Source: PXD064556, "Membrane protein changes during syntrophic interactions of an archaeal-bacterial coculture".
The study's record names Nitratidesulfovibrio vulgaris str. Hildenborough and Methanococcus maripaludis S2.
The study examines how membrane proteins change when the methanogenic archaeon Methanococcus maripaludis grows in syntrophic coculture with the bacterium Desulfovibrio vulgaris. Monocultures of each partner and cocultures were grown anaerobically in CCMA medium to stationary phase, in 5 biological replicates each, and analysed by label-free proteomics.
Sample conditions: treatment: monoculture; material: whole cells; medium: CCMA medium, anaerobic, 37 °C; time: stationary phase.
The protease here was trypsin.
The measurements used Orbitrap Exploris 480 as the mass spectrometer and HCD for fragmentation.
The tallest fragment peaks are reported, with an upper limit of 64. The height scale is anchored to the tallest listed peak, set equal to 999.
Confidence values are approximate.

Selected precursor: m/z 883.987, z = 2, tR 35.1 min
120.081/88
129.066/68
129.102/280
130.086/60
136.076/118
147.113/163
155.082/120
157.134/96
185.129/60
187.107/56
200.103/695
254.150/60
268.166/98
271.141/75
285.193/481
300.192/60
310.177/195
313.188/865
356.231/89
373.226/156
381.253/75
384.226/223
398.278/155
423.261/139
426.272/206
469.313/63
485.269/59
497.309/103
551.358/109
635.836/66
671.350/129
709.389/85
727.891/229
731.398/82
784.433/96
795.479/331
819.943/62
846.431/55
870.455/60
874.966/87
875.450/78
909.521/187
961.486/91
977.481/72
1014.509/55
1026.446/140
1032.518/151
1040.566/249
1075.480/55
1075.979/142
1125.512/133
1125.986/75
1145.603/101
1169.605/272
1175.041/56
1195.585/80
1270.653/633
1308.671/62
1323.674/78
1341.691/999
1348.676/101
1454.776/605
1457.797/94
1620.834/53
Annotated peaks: 147.113 y1 +K; 310.177 y2 +Y; 423.261 y3 +L; 551.358 y4 +K; 795.479 y6 +PF; 909.521 y7 +N; 1040.566 y8 +M; 1169.605 y9 +E; 1270.653 y10 +T; 635.836 y10^2; 1341.691 y11 +A; 671.350 y11^2; 1454.776 y12 +I; 727.891 y12^2; 784.433 y13^2 +I; 129.066 b2 +GA; 200.103 b3 +A; 313.188 b4 +I; 426.272 b5 +I; 497.309 b6 +A; 1457.797 b14; 129.102 y1-18; 130.086 y1-17; 1323.674 y11-18; 709.389 b8-18; 285.193 a4; 398.278 a5; 469.313 a6; 157.134 internal AI-28; 185.129 internal AI; 373.226 internal PFK; 120.081 imm(F); 136.076 imm(Y)
Top hit: GAAIIATEMNPFKLYK
Match confidence: 0.99
Modified residues: none
Protein match: Large ribosomal subunit protein uL10 (rpl10, Q6M0L1)
Location: 91-106
Protein's organism: Methanococcus maripaludis
Order taken from the database: G1-A2, P11-F12